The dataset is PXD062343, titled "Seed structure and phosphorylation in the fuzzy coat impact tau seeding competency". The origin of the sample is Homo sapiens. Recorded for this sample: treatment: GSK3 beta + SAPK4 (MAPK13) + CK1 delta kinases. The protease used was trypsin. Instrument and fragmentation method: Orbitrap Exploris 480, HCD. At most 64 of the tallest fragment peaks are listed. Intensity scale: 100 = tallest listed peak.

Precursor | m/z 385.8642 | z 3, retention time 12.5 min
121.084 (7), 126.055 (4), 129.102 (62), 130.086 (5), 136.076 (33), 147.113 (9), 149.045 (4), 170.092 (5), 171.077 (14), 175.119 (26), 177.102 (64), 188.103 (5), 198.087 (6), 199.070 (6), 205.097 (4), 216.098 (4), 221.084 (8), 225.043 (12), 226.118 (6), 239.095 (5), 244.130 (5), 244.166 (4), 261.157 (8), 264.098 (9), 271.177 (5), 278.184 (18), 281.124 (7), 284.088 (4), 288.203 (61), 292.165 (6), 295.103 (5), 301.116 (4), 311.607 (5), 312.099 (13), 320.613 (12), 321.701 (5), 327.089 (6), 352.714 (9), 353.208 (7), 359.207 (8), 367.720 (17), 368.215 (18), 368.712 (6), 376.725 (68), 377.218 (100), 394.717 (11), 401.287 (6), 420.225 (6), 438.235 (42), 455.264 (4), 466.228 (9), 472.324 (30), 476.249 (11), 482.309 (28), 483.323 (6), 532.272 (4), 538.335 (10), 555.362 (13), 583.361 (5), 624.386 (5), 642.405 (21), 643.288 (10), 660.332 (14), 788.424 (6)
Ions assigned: 147.113: y1 +K, 261.157: y2 +N, 532.272: y4 +D(+57.02)V, 660.332: y5 +Q, 788.424: y6 +K, 394.717: y6++, 476.249: y7++ +Y, 205.097: b2 +GF, 129.102: y1-H2O, 130.086: y1-NH3, 244.130: y2-NH3, 177.102: a2, 136.076: immonium Y
Best candidate: GFYKQD(+57.02)VNK
Confidence: fair
Alternatives: none found
Precursor neutral mass: 1154.571 Da